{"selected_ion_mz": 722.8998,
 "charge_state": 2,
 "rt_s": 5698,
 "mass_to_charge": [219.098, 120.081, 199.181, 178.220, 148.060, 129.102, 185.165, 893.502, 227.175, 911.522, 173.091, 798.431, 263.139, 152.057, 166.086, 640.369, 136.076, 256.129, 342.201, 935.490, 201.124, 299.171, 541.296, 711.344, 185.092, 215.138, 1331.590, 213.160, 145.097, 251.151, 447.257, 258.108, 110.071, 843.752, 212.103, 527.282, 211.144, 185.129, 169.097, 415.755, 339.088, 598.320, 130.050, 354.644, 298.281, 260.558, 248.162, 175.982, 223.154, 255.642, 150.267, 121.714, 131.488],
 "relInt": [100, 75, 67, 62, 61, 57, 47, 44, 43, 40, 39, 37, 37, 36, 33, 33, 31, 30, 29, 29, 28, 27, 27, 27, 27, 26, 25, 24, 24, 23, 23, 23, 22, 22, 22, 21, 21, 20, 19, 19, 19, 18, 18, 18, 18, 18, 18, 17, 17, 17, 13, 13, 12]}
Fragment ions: y1-H2O 130.050, y1 148.060, a2 199.181, y2 219.098, b2 227.175, internal DAA 258.108, internal AAGV 299.171, b3 342.201, b6 541.296, b7 640.369, b9 798.431, b10-H2O 893.502, b10 911.522
Peptide candidates: {"LLDAAGVASLLTTAE": "high"}
Chemical formula: C63H109N15O23
Matched intensity: 34%
Bond coverage: 8 of 14
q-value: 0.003
Measured neutral mass: 1443.785 Da

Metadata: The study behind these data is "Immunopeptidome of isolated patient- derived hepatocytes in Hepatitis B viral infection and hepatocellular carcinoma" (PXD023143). The specimen is from Homo sapiens. The sample: extract: HLA-I bound peptides (immunoprecipitation). Digestion protocol: none (no protease). Which instrument and fragmentation? Orbitrap Fusion Lumos and HCD.